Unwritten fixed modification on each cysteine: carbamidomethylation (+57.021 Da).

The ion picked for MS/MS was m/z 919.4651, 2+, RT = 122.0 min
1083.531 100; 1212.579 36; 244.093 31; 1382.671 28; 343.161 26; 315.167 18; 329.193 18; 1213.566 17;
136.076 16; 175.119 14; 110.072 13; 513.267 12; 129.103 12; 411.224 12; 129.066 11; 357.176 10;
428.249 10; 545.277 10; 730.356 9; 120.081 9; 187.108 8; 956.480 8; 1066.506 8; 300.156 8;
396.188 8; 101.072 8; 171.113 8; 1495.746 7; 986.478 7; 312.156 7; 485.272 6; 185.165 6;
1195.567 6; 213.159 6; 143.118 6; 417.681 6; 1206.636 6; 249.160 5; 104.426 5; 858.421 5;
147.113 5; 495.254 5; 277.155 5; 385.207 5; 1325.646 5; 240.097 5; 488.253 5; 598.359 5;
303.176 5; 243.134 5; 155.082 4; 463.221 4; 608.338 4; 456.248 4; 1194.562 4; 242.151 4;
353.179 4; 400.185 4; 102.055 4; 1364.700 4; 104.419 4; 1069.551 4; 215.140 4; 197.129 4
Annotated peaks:
175.119 y1 +R
303.176 y2 +Q
488.253 y4 +GQ
545.277 y5 +G
730.356 y7 +GQ
858.421 y8 +Q
986.478 y10 +GA
1083.531 y11 +P
1212.579 y12 +E
1325.646 y13 +I
1382.671 y14 +G
1495.746 y15 +L
129.066 b2 +GA
244.093 b3 +D
343.161 b4 +V
456.248 b5 +L
513.267 b6 +G
1066.506 y11-NH3
1194.562 y12-H2O
1195.567 y12-NH3
495.254 b6-H2O
608.338 b7-H2O
101.072 a2
315.167 a4
428.249 a5
485.272 a6
143.118 internal LG-CO
155.082 internal PG
171.113 internal LG
185.165 internal VL-CO
213.159 internal VL
215.140 internal IE-CO
243.134 internal IE
300.156 internal GIE
385.207 internal DVLG
102.055 E immonium
Putative IDs:
#1 GADVLGIEPGAQGQGGQQR [firm, 99%]
Modifications: none
Monoisotopic mass: 1836.9078 Da
Bond coverage: 14 of 18
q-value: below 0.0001
Source protein: C-methyltransferase (BB0127, A0A0H3LNL7)

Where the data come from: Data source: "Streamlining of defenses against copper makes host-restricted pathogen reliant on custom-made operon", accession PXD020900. Material from Bordetella bronchiseptica was analysed. Sample conditions: material: cells; medium: Stainer-Scholte medium. Enzyme used for proteolysis: trypsin. MS instrument: Q Exactive.